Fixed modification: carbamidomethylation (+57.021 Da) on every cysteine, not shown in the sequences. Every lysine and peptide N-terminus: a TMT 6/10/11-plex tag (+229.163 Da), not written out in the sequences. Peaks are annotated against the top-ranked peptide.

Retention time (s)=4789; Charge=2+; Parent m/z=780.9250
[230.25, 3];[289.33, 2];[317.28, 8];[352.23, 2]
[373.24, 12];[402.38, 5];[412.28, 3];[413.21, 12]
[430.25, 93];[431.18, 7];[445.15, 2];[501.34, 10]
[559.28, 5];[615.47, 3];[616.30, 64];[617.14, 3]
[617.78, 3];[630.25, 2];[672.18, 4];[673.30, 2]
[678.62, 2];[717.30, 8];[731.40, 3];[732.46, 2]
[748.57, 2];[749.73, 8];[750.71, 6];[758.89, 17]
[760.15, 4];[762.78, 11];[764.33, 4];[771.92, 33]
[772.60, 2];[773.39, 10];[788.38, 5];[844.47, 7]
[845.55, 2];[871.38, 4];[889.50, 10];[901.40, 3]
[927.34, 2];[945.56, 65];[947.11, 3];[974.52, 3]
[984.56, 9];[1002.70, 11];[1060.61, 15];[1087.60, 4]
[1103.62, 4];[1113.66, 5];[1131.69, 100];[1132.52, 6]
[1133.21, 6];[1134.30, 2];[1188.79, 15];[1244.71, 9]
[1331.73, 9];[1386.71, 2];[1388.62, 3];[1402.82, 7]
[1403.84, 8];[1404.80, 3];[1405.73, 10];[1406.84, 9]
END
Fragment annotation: {"289.33": "a1", "317.28": "b1", "402.38": "a2", "413.21": "y4-NH3", "430.25": "y4 or b2", "501.34": "b3", "559.28": "y5", "616.30": "b4", "617.14": "b4 iso1", "717.30": "b5", "771.92": "precursor-H2O++", "773.39": "y7", "788.38": "b6", "844.47": "y8", "845.55": "y8 iso1", "871.38": "b7-H2O", "889.50": "b7", "945.56": "y9", "974.52": "a8", "984.56": "b8-H2O", "1002.70": "b8", "1060.61": "y10", "1103.62": "a9", "1131.69": "y11 or b9", "1244.71": "y12", "1386.71": "b12"}
Likeliest peptide: SIADTATLEPGTR, secure, 98%
Modified residues: only the fixed ones | Molecular formula: C63[13C]4H114N17[15N]O24 | Intensity explained: 71% | Backbone bonds with an ion: 8 of 12 | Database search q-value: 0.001 | Neutral mass: 1559.835 Da | Termini: one end was not made by the enzyme | Residues whose order the peaks leave open: I2-A3, E9-T12

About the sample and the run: Biological source: Paratrimastix pyriformis. Sample conditions: material: cells; tmt channels: differential centrifugation subcellular fractions (LOPIT). The digest was prepared with trypsin. For these measurements the instrument was Orbitrap Fusion and fragmentation was done by CID. Low-resolution MS/MS; allow 0.5 m/z on fragment masses.